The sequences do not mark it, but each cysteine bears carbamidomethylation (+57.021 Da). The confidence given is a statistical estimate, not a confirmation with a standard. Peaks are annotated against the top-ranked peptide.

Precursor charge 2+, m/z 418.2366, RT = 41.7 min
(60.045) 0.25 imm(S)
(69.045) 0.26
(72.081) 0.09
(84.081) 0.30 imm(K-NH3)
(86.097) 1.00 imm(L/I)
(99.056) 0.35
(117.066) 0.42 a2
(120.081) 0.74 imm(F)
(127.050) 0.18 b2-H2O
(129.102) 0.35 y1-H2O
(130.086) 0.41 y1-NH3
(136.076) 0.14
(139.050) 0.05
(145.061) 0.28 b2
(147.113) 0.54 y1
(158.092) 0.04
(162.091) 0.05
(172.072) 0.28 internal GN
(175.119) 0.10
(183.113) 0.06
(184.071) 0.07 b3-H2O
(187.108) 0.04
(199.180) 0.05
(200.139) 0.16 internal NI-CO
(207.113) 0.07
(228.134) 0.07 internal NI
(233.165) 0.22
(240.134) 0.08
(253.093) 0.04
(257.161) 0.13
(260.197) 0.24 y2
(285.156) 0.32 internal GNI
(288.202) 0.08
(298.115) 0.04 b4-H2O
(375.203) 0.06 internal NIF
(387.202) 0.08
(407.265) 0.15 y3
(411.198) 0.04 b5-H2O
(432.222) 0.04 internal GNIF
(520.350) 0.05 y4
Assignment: GSGNIFIK
P(correct): 0.99
Molecular formula: C38H62N10O11
Precursor error: -1.6 ppm
Share of listed intensity explained: 76%
Protein: Polyadenylate-binding protein, cytoplasmic and nuclear (PAB1, P04147)
Location: 124-131

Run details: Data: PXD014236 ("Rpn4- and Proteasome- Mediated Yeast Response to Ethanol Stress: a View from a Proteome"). The sample comes from Saccharomyces cerevisiae. Sample conditions: medium: YPD. The digesting enzyme was trypsin. Spectra from Q Exactive HF.